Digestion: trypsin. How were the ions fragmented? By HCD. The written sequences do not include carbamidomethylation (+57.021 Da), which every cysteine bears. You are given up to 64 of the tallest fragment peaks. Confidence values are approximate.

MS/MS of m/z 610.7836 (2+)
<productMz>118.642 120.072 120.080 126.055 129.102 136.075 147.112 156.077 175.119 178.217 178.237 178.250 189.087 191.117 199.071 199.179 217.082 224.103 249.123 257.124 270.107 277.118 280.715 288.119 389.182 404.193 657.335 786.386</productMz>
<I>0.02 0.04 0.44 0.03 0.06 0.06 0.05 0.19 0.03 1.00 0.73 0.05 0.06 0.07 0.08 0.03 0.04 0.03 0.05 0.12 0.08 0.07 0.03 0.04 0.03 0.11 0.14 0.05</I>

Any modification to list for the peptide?
The answer is no.

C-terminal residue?
Histidine (H)

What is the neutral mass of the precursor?
Evaluating 2 × (m/z − 1.00728) gives 1219.553 Da.

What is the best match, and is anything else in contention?
ESAFEGPVFTH (prob. 99%)

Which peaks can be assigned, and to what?
156.077 [y1+ +H]; 257.124 [y2+ +T]; 404.193 [y3+ +F]; 657.335 [y6+ +GPV]; 217.082 [b2+ +ES]; 288.119 [b3+ +A]; 199.071 [b2-H2O+]; 270.107 [b3-H2O+]; 189.087 [a2+]; 120.080 [immonium F]

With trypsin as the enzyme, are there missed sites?
The peptide contains none.

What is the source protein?
rRNA biogenesis protein RRP5 (RRP5, F4J8K6), residues 474 to 484; number of other genes with the same peptide: 4.